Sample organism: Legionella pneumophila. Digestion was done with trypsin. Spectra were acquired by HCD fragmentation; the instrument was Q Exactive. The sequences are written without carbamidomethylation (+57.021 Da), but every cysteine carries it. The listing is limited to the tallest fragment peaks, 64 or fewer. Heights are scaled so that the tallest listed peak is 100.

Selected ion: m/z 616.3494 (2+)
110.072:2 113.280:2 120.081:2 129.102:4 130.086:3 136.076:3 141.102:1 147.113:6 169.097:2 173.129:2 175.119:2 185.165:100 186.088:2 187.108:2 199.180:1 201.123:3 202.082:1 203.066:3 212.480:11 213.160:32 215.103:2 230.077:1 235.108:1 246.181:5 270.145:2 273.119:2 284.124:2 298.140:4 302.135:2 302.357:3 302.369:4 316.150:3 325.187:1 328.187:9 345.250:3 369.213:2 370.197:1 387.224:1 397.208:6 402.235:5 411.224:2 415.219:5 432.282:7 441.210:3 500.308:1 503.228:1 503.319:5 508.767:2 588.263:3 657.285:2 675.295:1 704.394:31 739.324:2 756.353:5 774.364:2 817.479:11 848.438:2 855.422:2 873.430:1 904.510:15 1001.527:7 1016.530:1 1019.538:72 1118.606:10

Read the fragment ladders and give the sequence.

The precursor is at m/z 616.3494, its charge is 2+, and its neutral mass is 1230.684 Da.

y series, read from the C-terminus, beginning at water plus a proton (19.018):
y1 147.113: +128.095 = K
y2 246.181: +99.068 = V
y3 345.250: +99.069 = V
y4 432.282: +87.032 = S
y5 503.319: +71.037 = A
y7 704.394: +201.075 = a gap (could be N + S, in either order)
y8 817.479: +113.085 = L/I
y9 904.510: +87.031 = S
y10 1019.538: +115.028 = D
y11 1118.606: +99.068 = V
Last y -> MH+ (whole peptide): 113.09 = L/I

From a start of one proton (1.007), the b ions read from the N-terminal end:
b2 213.160: +212.153 = a gap (could be L/I + V, in either order)
b3 328.187: +115.027 = D
b4 415.219: +87.032 = S

What the steps support is LVDSL[201.075 Da]ASVVK; they leave the rest open. I and L are not distinguished.

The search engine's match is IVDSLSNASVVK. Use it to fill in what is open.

SN weighs 201.075, for the gap of 201.075.
The peptide's calculated mass is 1230.682 Da.

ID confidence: 0.99
Assignments:
y1-18 129.102
y1-17 130.086
y1 147.113
int(SV-18) 169.097
int(SL-28) 173.129
a2 185.165
int(NA) 186.088
int(SV) 187.108
int(SL) 201.123
int(SN) 202.082
int(DS) 203.066
b2 213.160
int(VD) 215.103
y2 246.181
int(SNA) 273.119
int(VDS-18) 284.124
int(DSL-18) 298.140
int(VDS) 302.135
int(DSL) 316.150
b3 328.187
y3 345.250
a4 387.224
b4-18 397.208
b4 415.219
y4 432.282
y5 503.319
y7 704.394
y8 817.479
y9 904.510
y10-18 1001.527
y10 1019.538
y11 1118.606